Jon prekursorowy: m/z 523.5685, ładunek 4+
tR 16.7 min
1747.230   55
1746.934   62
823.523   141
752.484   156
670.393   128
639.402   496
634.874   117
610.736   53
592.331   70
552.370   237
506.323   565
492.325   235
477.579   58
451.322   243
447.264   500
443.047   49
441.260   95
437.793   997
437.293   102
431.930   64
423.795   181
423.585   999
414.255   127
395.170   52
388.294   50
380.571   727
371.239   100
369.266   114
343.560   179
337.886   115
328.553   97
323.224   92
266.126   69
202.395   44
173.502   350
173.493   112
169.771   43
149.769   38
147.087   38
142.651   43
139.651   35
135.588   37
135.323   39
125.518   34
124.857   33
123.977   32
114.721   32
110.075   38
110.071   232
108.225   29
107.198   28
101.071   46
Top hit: [TMTpro]-K[TMTpro]HHQEALSTK[TMTpro]
Conf.: almost certain
Mods: a TMTpro tag on the N-terminus, a TMTpro tag on K1 and a TMTpro tag on K10; Calculated mass: 2090.2418 Da; Share of listed intensity explained: 69%; Protein match: Myb-binding protein 1A (Mybbp1a, Q7TPV4); Protein positions: 1288-1297; Taxon: Mus musculus; Neutral mass: 2090.245 Da; Stretches of unproven order: none
What each peak is:
ion	m/z
Q immonium	101.071
H immonium	110.071
internal-HQ	266.126
b3+++	337.886
b1++	369.266
b4+++	380.571
internal-HQE	395.170
b5+++	423.585
b2++	437.793
b6+++	447.264
y1+	451.322
b3++	506.323
y2+	552.370
b5++	634.874
y3+	639.402
b6++	670.393
y4+	752.484
y5+	823.523

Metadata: Source organism: Mus musculus. The proteins underwent trypsin digestion. Instrument: Orbitrap Fusion, HCD.